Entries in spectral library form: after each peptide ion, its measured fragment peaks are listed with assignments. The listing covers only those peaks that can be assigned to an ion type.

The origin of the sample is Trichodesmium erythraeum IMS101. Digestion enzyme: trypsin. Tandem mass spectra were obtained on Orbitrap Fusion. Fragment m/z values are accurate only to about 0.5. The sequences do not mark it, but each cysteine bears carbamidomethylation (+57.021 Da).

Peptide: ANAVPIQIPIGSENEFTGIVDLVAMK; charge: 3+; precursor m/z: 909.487
peak 147.14 8 y1
peak 186.11 45 b2
peak 257.13 100 b3
peak 278.22 11 y2
peak 328.24 27 a4
peak 349.19 23 y3
peak 350.19 7 y3 13C
peak 356.17 21 b4
peak 448.27 14 y4
peak 549.32 9 b6-NH3
peak 561.32 16 y5
peak 597.37 7 y11^2
peak 676.32 20 y6
peak 694.36 9 b7
peak 775.47 24 y7
peak 776.46 15 y7 13C
peak 790.46 8 b8-NH3
peak 807.46 13 b8
peak 808.45 7 b8 13C
peak 888.52 9 y8
peak 945.49 32 y9
peak 946.47 22 y9 13C
peak 960.96 10 y18^2
peak 1046.56 33 y10
peak 1047.53 22 y10 13C
peak 1193.64 18 y11
peak 1194.63 15 y11 13C
Match probability: 0.99

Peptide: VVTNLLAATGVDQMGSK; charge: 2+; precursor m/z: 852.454
peak 171.16 51 a2
peak 199.11 41 b2
peak 396.20 27 b4-H2O
peak 422.19 43 y4
peak 527.32 51 b5
peak 550.27 40 y5
peak 665.26 51 y6
peak 821.36 57 y8
peak 822.44 27 y8 13C
peak 904.38 27 y9-H2O
peak 922.35 47 y9
peak 923.34 30 y9 13C
peak 993.45 56 y10
peak 994.44 40 y10 13C
peak 1064.43 100 y11
peak 1177.50 64 y12
peak 1178.55 44 y12 13C
Match probability: 0.99

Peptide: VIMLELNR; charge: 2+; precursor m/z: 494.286
peak 157.16 100 y1-H2O
peak 175.11 20 y1
peak 185.14 57 a2
peak 213.19 18 b2
peak 272.11 8 y2-NH3
peak 402.22 10 y3
peak 439.16 8 b4-H2O
peak 531.26 28 y4
peak 532.25 8 y4 13C
peak 644.34 35 y5
peak 645.35 12 y5 13C
peak 775.42 92 y6
peak 776.39 53 y6 13C
peak 888.39 13 y7
peak 889.46 7 y7 13C
Match probability: 0.99